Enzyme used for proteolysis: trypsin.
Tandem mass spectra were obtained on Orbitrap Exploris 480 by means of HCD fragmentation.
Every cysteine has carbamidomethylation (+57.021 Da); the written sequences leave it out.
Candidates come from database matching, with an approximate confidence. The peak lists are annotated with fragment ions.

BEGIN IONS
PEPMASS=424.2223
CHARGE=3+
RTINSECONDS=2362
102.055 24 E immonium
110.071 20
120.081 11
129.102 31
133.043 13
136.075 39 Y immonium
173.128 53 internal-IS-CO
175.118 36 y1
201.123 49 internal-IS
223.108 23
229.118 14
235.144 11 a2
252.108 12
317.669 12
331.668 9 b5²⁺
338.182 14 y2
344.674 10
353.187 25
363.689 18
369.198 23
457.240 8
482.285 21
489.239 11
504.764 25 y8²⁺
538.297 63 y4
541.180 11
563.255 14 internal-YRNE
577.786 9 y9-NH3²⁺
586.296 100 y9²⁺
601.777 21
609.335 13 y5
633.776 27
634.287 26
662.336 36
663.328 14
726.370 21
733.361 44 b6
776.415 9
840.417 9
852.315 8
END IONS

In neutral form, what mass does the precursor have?
1269.645 Da, the result of (m/z minus 1.00728) times 3.

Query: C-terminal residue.
R, arginine.

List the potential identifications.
{"VYRNEAISYR": "almost certain"}
Another precursor seems to contribute: VESLCEHNPM[+15.9949]LGHR (4+, m/z 424.45): b2 at 229.118, y3 at 369.198, y4 at 482.285, y6 at 726.370, y7 at 840.417